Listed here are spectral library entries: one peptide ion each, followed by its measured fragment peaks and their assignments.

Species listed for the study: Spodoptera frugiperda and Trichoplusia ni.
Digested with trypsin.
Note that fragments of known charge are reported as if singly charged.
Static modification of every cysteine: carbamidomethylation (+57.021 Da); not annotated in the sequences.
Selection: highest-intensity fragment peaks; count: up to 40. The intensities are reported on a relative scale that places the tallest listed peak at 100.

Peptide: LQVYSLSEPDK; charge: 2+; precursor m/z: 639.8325
110.072 ... 31
120.081 ... 12
129.102 ... 29 (y1-H2O+)
130.086 ... 11 (y1-NH3+)
131.118 ... 56
136.076 ... 59 (imm(Y))
147.113 ... 26 (y1+)
173.129 ... 11 (SL-CO internal)
175.119 ... 14
183.113 ... 9 (SL-H2O internal)
183.149 ... 14
185.092 ... 7 (PD-CO internal)
193.097 ... 44
200.140 ... 7
201.123 ... 19 (SL internal)
208.096 ... 13
211.144 ... 6
213.087 ... 13 (PD internal)
217.082 ... 10 (SE internal)
225.123 ... 29 (b2-NH3+)
226.118 ... 7
237.136 ... 8
242.150 ... 100 (b2+)
262.138 ... 14 (y2+)
298.139 ... 7
341.181 ... 9 (y3-H2O+)
341.219 ... 12 (b3+)
359.193 ... 97 (y3+)
470.225 ... 14 (y4-H2O+)
575.268 ... 16 (y5+)
642.319 ... 14
688.350 ... 7 (y6+)
691.338 ... 25
699.342 ... 10
775.384 ... 25 (y7+)
883.466 ... 11
938.446 ... 32 (y8+)
1037.516 ... 21 (y9+)
1038.505 ... 16
1799.833 ... 8
Est. probability: 99%

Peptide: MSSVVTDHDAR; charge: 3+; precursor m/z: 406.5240
110.072 ... 20 (imm(H))
128.107 ... 9
129.102 ... 12
143.118 ... 16
146.063 ... 39
147.077 ... 9 (SS-CO internal)
147.113 ... 6
159.113 ... 48 (SV-CO internal)
171.149 ... 17 (VV-CO internal)
173.129 ... 43 (VT-CO internal)
175.071 ... 14 (SS internal)
175.119 ... 17 (y1+)
183.113 ... 6 (VT-H2O internal)
187.108 ... 29 (SV internal)
191.085 ... 27 (a2+)
199.144 ... 6 (VV internal)
201.123 ... 15 (VT internal)
219.080 ... 8 (b2+)
246.156 ... 96 (y2+)
249.625 ... 17 (y4++)
253.093 ... 10 (DH internal)
256.129 ... 41 (SSV-H2O internal)
274.140 ... 12 (SSV internal)
284.172 ... 9
298.139 ... 10
311.678 ... 9
325.199 ... 6
361.183 ... 14 (y3+)
469.167 ... 7 (TDHD internal)
498.242 ... 60 (y4+)
511.299 ... 9
512.302 ... 19
568.236 ... 5
613.269 ... 35 (y5+)
696.306 ... 12 (y6-H2O+)
714.316 ... 100 (y6+)
795.375 ... 8 (y7-H2O+)
813.384 ... 71 (y7+)
815.404 ... 5
912.454 ... 10 (y8+)
Est. probability: 99%

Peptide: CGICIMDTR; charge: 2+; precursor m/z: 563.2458
110.072 ... 23
120.081 ... 23
127.050 ... 20
129.102 ... 21
130.087 ... 13
133.043 ... 24 (a1+)
136.076 ... 54
143.118 ... 9
147.113 ... 19
175.119 ... 36 (y1+)
183.149 ... 11
190.065 ... 11 (a2+)
207.113 ... 27
211.144 ... 19
218.059 ... 54 (b2+)
238.119 ... 12
246.127 ... 10
263.139 ... 100
274.122 ... 10
276.167 ... 96 (y2+)
299.139 ... 10
303.149 ... 13 (a3+)
331.144 ... 30 (b3+)
374.208 ... 12
522.234 ... 15 (y4+)
537.278 ... 21
635.317 ... 14 (y5+)
673.341 ... 9
734.420 ... 14
736.412 ... 10
764.405 ... 13
776.391 ... 12
795.348 ... 46 (y6+)
821.430 ... 15
837.457 ... 33
847.443 ... 13
865.454 ... 21
889.477 ... 9
908.433 ... 11 (y7+)
965.454 ... 10 (y8+)
Est. probability: 99%